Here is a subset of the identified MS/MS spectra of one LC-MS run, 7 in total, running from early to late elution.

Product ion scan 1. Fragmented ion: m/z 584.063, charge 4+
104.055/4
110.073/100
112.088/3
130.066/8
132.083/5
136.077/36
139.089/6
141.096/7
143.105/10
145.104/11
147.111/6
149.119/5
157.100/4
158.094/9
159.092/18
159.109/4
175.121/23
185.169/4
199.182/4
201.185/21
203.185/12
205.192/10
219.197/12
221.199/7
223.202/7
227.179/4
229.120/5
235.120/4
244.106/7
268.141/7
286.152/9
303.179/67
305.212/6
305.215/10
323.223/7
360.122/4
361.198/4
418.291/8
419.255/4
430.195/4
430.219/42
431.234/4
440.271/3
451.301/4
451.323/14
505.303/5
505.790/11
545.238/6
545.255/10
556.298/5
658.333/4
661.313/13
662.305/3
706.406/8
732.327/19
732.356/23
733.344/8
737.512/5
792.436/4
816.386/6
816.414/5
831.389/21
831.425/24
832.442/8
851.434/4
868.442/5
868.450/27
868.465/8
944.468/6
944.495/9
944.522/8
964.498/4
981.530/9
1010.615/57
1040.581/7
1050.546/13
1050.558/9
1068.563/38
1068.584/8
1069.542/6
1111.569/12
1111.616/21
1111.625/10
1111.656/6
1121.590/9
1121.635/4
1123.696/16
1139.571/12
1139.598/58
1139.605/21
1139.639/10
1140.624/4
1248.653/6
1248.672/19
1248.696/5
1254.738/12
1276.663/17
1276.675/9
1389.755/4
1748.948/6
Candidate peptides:
  (itraq8)-YREDLSAHLIVAGWDQR - confident, 99%
Cleavages seen: 11 of 16
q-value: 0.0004
Protein: Proteasome subunit beta (PSMB9, A0ABI8AHT7)
Ion assignments: [(175.121, "y1+"), (303.179, "y2+"), (661.313, "y5+"), (732.356, "y6+"), (831.425, "y7+"), (944.495, "y8+"), (868.450, "b4+"), (981.530, "b5+"), (1068.563, "b6+"), (1139.598, "b7+"), (1276.663, "b8+"), (1389.755, "b9+"), (158.094, "y1-NH3+"), (286.152, "y2-NH3+"), (1248.653, "y11-NH3+"), (851.434, "b4-NH3+"), (964.498, "b5-NH3+"), (1050.558, "b6-H2O+"), (1121.590, "b7-H2O+"), (792.436, "b11-H2O++"), (1111.616, "a7+"), (1248.672, "a8+"), (229.120, "internal-DL"), (110.073, "imm(H)"), (112.088, "imm(R-NH3)"), (136.077, "imm(Y)"), (159.092, "imm(W)"), (305.215, "intact tag")]

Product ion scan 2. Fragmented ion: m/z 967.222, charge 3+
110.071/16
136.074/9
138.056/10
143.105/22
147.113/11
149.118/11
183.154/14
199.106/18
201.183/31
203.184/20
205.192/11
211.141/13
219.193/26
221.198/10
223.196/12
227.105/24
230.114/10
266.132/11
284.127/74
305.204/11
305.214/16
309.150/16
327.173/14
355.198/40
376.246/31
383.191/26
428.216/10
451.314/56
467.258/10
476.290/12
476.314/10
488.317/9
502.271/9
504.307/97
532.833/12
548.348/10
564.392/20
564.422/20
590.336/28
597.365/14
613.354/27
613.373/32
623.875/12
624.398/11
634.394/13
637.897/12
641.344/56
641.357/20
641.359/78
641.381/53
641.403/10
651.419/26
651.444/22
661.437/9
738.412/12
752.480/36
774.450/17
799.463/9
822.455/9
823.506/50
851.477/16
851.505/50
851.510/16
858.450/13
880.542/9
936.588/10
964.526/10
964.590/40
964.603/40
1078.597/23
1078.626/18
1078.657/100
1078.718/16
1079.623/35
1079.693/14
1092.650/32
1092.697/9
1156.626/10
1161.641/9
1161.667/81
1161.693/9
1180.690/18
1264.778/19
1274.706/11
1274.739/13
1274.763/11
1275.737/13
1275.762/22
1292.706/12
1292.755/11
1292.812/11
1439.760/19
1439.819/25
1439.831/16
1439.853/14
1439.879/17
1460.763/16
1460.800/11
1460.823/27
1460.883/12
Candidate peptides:
  (itraq8)-AQHPLLQSLFPEGVPTQTSLK(itraq8) - confident, 99%
Cleavages seen: 16 of 20
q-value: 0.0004
Protein: Unconventional myosin-Ia (MYO1A, A0ABI7Y613)
Ion assignments: [(451.314, "y1+"), (564.392, "y2+"), (651.444, "y3+"), (752.480, "y4+"), (880.542, "y5+"), (1078.626, "y7+"), (1460.823, "y11+"), (376.246, "b1+"), (504.307, "b2+"), (641.359, "b3+"), (738.412, "b4+"), (851.505, "b5+"), (964.590, "b6+"), (1092.650, "b7+"), (590.336, "b8++"), (1292.755, "b9+"), (1439.831, "b10+"), (1161.667, "b8-H2O+"), (1274.763, "b9-H2O+"), (1275.737, "b9-NH3+"), (476.314, "a2+"), (613.373, "a3+"), (823.506, "a5+"), (936.588, "a6+"), (355.198, "internal-GVPT"), (383.191, "internal-PEGV"), (428.216, "internal-PTQT"), (110.071, "imm(H)"), (305.214, "intact tag")]

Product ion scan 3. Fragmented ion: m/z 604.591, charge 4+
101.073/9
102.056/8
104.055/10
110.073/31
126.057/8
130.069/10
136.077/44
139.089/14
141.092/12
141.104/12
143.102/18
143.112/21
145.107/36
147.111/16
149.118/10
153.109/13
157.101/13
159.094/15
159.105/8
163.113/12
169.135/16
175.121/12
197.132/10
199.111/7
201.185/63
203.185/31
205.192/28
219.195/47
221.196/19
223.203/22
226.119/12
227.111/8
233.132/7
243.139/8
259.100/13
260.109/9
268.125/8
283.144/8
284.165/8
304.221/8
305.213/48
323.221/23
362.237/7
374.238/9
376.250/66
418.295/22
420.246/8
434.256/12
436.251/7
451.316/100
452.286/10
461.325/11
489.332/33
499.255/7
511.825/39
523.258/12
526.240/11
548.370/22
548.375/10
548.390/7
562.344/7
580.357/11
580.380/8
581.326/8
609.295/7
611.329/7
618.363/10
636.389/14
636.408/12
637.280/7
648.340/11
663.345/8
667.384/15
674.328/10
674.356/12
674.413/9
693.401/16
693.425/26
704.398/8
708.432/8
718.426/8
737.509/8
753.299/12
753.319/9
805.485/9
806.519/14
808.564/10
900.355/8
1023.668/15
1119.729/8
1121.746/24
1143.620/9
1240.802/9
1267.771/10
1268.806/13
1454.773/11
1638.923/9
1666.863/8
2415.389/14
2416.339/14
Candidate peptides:
  (itraq8)-ALFGLYMSASHIASNPK(itraq8) - confident, 99%
Cleavages seen: 8 of 16
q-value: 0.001
Protein: ER membrane protein complex subunit 2 (EMC2, A0ABI7WE82)
Ion assignments: [(451.316, "y1+"), (548.370, "y2+"), (376.250, "b1+"), (489.332, "b2+"), (636.408, "b3+"), (693.425, "b4+"), (806.519, "b5+"), (1666.863, "b13+"), (104.055, "imm(M)"), (110.073, "imm(H)"), (136.077, "imm(Y)"), (305.213, "intact tag")]

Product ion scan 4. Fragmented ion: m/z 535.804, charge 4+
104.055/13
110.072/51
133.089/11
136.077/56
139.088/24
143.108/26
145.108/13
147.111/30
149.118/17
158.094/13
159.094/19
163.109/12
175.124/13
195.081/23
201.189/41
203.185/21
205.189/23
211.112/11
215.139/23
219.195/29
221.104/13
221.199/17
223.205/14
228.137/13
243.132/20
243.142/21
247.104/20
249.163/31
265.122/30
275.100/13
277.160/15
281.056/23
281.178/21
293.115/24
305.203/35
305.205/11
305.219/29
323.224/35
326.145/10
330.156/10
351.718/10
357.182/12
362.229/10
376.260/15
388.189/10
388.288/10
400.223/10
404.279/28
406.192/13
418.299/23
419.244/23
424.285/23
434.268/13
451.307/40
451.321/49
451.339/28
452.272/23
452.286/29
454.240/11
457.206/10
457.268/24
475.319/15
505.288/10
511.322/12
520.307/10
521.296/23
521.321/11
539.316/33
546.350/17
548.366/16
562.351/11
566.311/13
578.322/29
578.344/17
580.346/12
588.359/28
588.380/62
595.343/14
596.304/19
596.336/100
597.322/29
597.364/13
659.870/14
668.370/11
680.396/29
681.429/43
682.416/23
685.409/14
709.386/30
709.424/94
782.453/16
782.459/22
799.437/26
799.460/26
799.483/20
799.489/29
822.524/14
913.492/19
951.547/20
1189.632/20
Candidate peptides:
  (itraq8)-FSGLLEYLNPNHK(itraq8) - confident, 99%
Cleavages seen: 11 of 12
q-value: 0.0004
Protein: SAM domain-containing protein (SAMD9L, A0ABI7WMZ1)
Ion assignments: [(451.321, "y1+"), (588.380, "y2+"), (351.718, "y3++"), (799.483, "y4+"), (457.268, "y5++"), (595.343, "y7++"), (659.870, "y8++"), (452.286, "b1+"), (539.316, "b2+"), (596.336, "b3+"), (709.424, "b4+"), (822.524, "b5+"), (951.547, "b6+"), (685.409, "y3-NH3+"), (782.453, "y4-NH3+"), (505.288, "y6-NH3++"), (521.296, "b2-H2O+"), (578.322, "b3-H2O+"), (424.285, "a1+"), (511.322, "a2+"), (681.429, "a4+"), (110.072, "imm(H)"), (136.077, "imm(Y)")]

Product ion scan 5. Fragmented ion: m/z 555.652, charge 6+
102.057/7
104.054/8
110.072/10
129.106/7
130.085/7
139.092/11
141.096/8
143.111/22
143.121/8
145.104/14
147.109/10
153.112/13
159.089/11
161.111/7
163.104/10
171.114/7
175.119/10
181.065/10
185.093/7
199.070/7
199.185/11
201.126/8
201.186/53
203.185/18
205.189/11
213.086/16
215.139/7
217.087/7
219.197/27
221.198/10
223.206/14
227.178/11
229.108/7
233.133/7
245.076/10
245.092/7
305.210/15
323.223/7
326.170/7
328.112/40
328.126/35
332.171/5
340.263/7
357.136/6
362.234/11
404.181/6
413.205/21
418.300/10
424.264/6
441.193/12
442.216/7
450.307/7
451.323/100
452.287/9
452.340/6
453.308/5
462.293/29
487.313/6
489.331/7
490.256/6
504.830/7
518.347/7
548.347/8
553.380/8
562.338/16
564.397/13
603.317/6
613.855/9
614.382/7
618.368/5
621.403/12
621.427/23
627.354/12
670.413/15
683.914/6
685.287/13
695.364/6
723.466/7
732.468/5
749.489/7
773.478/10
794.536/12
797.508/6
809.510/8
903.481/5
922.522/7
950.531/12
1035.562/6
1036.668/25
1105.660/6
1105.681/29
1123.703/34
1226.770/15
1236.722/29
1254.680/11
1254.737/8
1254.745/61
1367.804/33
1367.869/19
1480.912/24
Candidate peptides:
  (itraq8)-GK(itraq8)ELSMIILLPDDIEDESTGLK(itraq8) - confident, 99%
Cleavages seen: 13 of 21
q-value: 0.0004
Protein: Serpin domain-containing protein (SERPINB1, A0ABI7ZJH1)
Ion assignments: [(451.323, "y1+"), (564.397, "y2+"), (621.427, "y3+"), (809.510, "y5+"), (362.234, "b1+"), (794.536, "b2+"), (462.293, "b3++"), (1036.668, "b4+"), (1123.703, "b5+"), (1254.737, "b6+"), (1367.804, "b7+"), (1480.912, "b8+"), (797.508, "b9++"), (1035.562, "y7-H2O+"), (1105.681, "b5-H2O+"), (1236.722, "b6-H2O+"), (340.263, "internal-IIL"), (104.054, "imm(M)")]

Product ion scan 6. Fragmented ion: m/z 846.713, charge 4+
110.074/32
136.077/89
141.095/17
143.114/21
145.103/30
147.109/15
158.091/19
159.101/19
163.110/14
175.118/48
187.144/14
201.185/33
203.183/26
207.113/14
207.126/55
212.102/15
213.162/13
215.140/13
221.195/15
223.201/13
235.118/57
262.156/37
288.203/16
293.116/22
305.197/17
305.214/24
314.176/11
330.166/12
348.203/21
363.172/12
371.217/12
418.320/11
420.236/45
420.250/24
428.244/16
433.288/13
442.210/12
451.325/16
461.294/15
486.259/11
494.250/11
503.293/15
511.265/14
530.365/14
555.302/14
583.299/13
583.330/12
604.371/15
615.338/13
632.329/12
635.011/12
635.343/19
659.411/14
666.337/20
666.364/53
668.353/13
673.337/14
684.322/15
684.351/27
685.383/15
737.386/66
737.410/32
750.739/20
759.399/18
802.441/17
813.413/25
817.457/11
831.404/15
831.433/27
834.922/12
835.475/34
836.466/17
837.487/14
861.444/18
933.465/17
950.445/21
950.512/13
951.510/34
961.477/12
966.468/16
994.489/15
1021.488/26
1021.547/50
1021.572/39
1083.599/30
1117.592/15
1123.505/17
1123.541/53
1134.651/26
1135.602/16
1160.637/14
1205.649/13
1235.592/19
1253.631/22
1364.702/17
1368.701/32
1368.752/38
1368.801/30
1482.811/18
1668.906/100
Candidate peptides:
  (itraq8)-DYTFYELK(itraq8)PHIYALANVAYQSLR - confident, 99%
Cleavages seen: 19 of 22
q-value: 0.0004
Protein: Unconventional myosin-Ia (MYO1A, A0ABI7Y613)
Ion assignments: [(175.118, "y1+"), (288.203, "y2+"), (503.293, "y4+"), (666.364, "y5+"), (737.386, "y6+"), (836.466, "y7+"), (950.512, "y8+"), (1021.547, "y9+"), (511.265, "y9++"), (1205.649, "y11+"), (1368.752, "y12+"), (1482.811, "y22++"), (420.236, "b1+"), (583.299, "b2+"), (684.351, "b3+"), (831.433, "b4+"), (994.489, "b5+"), (1123.541, "b6+"), (1668.906, "b8+"), (635.011, "b10+++"), (750.739, "b13+++"), (158.091, "y1-NH3+"), (486.259, "y4-NH3+"), (933.465, "y8-NH3+"), (1117.592, "y10-NH3+"), (666.337, "b3-H2O+"), (813.413, "b4-H2O+"), (555.302, "a2+"), (207.126, "internal-PH-CO"), (235.118, "internal-PH"), (348.203, "internal-PHI"), (110.074, "imm(H)"), (136.077, "imm(Y)"), (305.214, "intact tag"), (635.343, "b10+++ 13C")]

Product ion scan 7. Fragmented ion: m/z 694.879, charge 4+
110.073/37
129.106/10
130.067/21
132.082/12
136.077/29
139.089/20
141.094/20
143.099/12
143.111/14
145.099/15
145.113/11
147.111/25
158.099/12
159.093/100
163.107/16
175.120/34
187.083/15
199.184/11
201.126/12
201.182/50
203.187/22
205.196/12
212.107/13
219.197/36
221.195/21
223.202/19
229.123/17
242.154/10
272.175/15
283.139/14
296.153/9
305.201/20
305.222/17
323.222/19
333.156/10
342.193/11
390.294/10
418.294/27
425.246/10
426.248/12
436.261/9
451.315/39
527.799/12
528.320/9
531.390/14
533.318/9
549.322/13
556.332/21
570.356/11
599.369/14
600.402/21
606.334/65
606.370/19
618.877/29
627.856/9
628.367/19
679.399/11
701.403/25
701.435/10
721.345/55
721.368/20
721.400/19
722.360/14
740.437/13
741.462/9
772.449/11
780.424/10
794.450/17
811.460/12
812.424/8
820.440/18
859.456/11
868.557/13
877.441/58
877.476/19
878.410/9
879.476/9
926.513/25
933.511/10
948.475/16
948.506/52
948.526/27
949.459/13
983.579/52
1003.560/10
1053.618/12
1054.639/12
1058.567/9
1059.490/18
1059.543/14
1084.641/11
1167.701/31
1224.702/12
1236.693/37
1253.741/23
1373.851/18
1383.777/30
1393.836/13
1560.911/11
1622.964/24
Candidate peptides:
  (itraq8)-MK(itraq8)DALSFWLQAGVDGFQVR - confident, 99%
Cleavages seen: 14 of 18
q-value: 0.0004
Protein: Glycosyl hydrolase family 13 catalytic domain-containing protein (SLC3A2, A0ABI8A966)
Ion assignments: [(175.120, "y1+"), (549.322, "y4+"), (606.334, "y5+"), (721.368, "y6+"), (820.440, "y7+"), (877.441, "y8+"), (948.475, "y9+"), (436.261, "b1+"), (868.557, "b2+"), (983.579, "b3+"), (1054.639, "b4+"), (1167.701, "b5+"), (701.403, "b7++"), (794.450, "b8++"), (859.456, "y8-H2O+"), (618.877, "b6-H2O++"), (1383.777, "b7-H2O+"), (333.156, "internal-GFQ"), (159.093, "imm(W)")]

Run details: The material is from Felis catus. Experimental condition: time: 7 days post-infection. Digestion was done with trypsin. Measured on TripleTOF 5600.